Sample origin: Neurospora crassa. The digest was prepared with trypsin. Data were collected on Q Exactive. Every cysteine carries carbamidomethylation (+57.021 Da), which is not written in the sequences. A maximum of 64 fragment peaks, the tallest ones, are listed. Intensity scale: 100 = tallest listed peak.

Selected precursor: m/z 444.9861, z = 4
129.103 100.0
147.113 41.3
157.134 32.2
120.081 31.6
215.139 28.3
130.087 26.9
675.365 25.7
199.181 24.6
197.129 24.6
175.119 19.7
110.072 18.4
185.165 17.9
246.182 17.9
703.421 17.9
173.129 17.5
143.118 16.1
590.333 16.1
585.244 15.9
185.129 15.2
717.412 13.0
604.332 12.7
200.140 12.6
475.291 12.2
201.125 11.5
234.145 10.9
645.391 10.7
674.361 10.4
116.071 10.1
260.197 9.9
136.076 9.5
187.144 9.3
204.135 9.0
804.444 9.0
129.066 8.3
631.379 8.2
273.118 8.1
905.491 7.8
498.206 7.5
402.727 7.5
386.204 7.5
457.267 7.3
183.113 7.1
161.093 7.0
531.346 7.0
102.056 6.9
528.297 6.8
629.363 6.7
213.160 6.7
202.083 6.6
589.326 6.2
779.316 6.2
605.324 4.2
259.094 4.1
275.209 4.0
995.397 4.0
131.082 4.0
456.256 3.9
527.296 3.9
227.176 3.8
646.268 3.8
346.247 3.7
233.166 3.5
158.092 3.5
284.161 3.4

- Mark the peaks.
  147.113 -> y1; 275.209 -> y2; 346.247 -> y3; 475.291 -> y4; 604.332 -> y5; 717.412 -> y6; 804.444 -> y7; 402.727 -> y7++; 905.491 -> y8; 129.103 -> y1-H2O; 130.087 -> y1-NH3; 102.056 -> imm. E

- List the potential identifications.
    IKDEDSALTSLEEAKK: 0.99